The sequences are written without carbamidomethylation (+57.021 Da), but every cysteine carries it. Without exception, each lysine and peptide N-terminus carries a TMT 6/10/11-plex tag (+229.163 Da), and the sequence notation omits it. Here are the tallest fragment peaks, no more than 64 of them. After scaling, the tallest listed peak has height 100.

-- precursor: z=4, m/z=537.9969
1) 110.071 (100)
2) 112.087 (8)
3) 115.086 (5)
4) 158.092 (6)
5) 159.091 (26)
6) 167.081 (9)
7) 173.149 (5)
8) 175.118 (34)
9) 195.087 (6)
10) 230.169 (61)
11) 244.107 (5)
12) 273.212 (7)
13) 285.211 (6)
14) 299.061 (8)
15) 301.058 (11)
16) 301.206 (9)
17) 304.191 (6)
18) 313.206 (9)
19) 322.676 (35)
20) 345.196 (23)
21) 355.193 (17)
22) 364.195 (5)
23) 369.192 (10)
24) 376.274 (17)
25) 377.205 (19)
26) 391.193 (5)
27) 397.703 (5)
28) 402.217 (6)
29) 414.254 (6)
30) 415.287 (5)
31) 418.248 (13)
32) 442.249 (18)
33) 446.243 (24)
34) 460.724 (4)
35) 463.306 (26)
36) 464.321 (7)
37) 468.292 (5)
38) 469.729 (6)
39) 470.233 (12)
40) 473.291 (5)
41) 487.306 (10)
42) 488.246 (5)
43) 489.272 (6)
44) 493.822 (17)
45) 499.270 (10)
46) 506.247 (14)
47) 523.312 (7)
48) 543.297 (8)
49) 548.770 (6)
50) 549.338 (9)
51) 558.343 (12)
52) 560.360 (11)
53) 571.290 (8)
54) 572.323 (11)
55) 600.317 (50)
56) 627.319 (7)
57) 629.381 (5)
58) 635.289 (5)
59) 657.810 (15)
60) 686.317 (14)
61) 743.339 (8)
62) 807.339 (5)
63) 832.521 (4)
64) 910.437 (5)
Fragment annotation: 110.071 -> immonium H | 112.087 -> immonium R-NH3 | 158.092 -> y1-NH3 | 159.091 -> immonium W | 175.118 -> y1 | 195.087 -> int(GH) | 230.169 -> cleaved tag | 244.107 -> int(GW) | 322.676 -> y5 2+ | 345.196 -> b1 | 364.195 -> y6-H3PO4 2+ | 369.192 -> b5 2+ | 391.193 -> y3 | 397.703 -> b6 2+ | 418.248 -> a2 | 446.243 -> b2 | 460.724 -> b8-H2O 2+ | 469.729 -> b8 2+ | 470.233 -> int(PRTD) | 543.297 -> b3 | 572.323 -> a4 | 600.317 -> b4 | 627.319 -> y5-NH3 | 657.810 -> y12-H3PO4 2+
Peptide call: DTPGHGSGWAET(+79.97)PRTDR
Assignment confidence: fairly high
Next best: nothing close
Mods: phosphorylation on T12 | Precursor error: -0.2 ppm | Explained intensity: 57% | Bond coverage: 10 of 16 | Species: Homo sapiens

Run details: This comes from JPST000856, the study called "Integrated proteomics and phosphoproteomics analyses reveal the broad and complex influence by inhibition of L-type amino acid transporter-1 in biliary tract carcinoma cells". Sampled organism(s): Homo sapiens. Experimental condition: strain: HuCCT1; material: biliary tract cancer cells; extract: IMAC phosphopeptide enrichment. For digestion, trypsin was used. Data acquired on Q Exactive.